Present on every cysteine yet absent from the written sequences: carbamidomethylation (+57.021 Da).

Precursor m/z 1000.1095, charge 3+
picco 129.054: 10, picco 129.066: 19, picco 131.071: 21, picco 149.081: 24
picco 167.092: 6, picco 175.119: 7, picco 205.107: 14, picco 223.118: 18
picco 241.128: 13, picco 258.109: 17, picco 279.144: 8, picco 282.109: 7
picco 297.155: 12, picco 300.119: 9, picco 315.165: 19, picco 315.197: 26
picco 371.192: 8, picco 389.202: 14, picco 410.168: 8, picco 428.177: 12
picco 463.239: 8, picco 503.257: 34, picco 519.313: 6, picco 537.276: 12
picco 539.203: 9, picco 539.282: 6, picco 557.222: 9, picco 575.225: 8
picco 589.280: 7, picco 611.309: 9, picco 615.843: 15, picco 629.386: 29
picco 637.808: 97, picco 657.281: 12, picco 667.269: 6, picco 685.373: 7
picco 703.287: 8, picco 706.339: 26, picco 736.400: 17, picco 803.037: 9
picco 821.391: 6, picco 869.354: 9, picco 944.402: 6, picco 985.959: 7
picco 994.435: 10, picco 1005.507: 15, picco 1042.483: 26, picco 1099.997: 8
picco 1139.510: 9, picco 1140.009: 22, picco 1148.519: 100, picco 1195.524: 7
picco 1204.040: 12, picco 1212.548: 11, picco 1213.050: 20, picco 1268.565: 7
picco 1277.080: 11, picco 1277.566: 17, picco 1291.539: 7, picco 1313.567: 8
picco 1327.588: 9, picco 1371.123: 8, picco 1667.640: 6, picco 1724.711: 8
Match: GAESTEQPDNSNQTQHPGDSSSDGLRQR
Estimated probability: 99%
Not ruled out: none close
Bond coverage: 14 of 27
Source protein: Homocysteine-responsive endoplasmic reticulum-resident ubiquitin-like domain member 1 protein (Herpud1, Q9JJK5)
Order not shown by the fragments: G1-A2, N10-Q15, G18-D19, S20-D23, G24-Q27
Assignments:
175.12: y1 +R
629.39: y5
315.20: y5^2
1005.51: y9
503.26: y9^2
589.28: y11^2 +GD
637.81: y12^2 +P
706.34: y13^2 +H
1042.48: y19^2
1100.00: y20^2 +D
1148.52: y21^2 +P
1212.55: y22^2 +Q
1277.08: y23^2 +E
1327.59: y24^2 +T
1371.12: y25^2 +S
129.07: b2 +GA
258.11: b3 +E
575.23: b6 +STE
703.29: b7 +Q
1724.71: b16
1139.51: y21-H2O^2
1140.01: y21-NH3^2
1204.04: y22-NH3^2
1268.57: y23-NH3^2
428.18: b5-H2O
557.22: b6-H2O
994.44: p-NH3^3
1213.05: y22^2 isotope

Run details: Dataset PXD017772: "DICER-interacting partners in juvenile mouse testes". Sample origin: Mus musculus. Sample details: material: testis lysate; time: 17-18 days postpartum; treatment: anti-DICER immunoprecipitation; extract: immunoprecipitate, on-bead trypsin digest. Proteins were subjected to digestion with trypsin. Instrument: Q Exactive HF-X; fragmentation: HCD.